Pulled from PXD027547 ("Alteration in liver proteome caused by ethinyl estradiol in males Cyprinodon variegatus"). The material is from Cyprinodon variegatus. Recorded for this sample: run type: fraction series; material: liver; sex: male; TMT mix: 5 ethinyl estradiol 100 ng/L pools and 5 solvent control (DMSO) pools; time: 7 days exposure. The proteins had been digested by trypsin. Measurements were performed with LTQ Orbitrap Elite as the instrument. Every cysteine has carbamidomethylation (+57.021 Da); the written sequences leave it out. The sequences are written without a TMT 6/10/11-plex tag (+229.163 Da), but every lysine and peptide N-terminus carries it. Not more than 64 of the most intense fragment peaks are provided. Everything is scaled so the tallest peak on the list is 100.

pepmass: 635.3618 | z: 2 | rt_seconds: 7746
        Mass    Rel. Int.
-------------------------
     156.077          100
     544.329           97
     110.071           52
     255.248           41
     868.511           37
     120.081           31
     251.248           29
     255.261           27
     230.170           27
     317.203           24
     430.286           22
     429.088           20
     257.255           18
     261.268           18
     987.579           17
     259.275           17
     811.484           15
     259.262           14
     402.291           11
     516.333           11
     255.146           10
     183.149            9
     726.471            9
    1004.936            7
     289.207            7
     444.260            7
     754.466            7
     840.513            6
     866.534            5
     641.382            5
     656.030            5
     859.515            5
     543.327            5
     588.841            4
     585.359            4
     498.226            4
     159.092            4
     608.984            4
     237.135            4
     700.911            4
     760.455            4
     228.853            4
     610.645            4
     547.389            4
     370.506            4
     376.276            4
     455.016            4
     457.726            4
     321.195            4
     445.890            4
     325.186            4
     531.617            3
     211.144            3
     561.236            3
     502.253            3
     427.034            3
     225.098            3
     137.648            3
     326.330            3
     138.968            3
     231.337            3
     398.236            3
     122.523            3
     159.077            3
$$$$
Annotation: y_1 +H (156.077); y_2 +V (255.146); b_1 +S (317.203); b_2 +I (430.286); b_3 +N (544.329); b_4 +P (641.382); b_5 +L (754.466); b_6 +G (811.484); b_7 +G (868.511); y_2-H2O (237.135); a_1 (289.207); a_2 (402.291); a_3 (516.333); a_5 (726.471); a_7 (840.513); int(PL-CO) (183.149); int(PL) (211.144); int(INP) (325.186); imm. H (110.071); imm. F (120.081); tag ion (230.170)
Interpretation: SINPLGGFVH (confidence 99%)
Precursor error: +0.8 ppm
Intensity explained: 59%
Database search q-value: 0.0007
Cleavage: one end was not made by the enzyme